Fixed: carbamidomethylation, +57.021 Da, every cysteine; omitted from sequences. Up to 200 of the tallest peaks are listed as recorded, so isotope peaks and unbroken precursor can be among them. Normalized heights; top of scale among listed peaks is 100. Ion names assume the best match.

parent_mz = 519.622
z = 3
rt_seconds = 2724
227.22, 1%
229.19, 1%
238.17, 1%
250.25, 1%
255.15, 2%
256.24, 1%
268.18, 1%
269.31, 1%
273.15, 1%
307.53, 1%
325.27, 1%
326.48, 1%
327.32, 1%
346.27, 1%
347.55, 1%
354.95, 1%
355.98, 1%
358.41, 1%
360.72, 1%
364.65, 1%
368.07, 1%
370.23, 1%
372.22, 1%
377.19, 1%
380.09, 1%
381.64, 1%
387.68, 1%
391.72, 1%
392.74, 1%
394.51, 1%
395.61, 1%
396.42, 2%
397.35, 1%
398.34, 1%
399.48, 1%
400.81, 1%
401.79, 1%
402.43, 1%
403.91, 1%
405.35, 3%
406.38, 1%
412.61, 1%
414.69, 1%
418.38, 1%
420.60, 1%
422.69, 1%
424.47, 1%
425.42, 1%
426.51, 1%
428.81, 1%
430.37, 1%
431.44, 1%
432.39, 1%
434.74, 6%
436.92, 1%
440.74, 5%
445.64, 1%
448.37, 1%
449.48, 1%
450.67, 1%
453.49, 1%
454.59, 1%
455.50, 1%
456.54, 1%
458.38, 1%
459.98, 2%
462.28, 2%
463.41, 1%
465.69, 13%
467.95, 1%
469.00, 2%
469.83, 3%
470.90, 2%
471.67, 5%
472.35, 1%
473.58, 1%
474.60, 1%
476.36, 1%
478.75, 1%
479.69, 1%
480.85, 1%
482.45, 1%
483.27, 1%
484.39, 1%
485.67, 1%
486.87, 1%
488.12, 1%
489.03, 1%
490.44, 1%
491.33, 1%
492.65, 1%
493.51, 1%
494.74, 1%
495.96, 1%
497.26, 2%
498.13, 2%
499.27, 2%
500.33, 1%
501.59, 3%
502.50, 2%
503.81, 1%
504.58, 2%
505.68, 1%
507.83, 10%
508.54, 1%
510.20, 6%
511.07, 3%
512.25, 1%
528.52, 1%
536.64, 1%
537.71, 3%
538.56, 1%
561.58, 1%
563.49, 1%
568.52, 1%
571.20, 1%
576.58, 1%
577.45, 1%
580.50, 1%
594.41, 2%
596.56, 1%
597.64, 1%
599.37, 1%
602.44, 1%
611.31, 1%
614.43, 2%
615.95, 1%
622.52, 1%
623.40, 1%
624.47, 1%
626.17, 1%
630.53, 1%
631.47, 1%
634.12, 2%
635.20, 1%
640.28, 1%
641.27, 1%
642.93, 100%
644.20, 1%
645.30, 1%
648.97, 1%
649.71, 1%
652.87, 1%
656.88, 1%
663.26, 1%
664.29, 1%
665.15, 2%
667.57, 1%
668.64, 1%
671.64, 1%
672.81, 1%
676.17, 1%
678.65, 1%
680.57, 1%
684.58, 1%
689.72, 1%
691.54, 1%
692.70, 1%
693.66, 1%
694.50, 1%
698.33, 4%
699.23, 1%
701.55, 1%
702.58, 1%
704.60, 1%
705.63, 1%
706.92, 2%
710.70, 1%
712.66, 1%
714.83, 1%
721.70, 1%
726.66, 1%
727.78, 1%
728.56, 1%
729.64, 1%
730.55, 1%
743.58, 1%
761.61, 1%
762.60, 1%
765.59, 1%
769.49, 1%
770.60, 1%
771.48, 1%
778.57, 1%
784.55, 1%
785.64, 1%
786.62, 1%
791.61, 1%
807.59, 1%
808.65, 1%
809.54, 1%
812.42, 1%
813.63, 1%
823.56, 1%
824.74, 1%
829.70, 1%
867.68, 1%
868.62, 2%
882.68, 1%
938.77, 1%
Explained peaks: 465.69 -> y12-18^3; 469.83 -> y8^2; 471.67 -> y12^3; 499.27 -> y4; 500.33 -> y4 13C; 537.71 -> y9^2; 642.93 -> y11^2
Matches:
1) GSQPLK(+8)PLNDSNLR(+10) | near certain, 99%
Calculated monoisotopic mass: 1555.8437 Da
Bonds covered: 5 of 13
Protein's organism: Staphylococcus aureus
Residues the ladder does not order: G1-S2, P4-L5, P7-D10, S11-R14

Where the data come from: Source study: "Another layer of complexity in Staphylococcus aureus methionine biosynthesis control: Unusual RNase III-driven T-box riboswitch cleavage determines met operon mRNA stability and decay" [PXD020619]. Origin (species): Staphylococcus aureus subsp. aureus str. Newman. Proteolysis was carried out with trypsin. Fragmentation mode: CID. The fragment scans are low resolution (about ±0.5 m/z).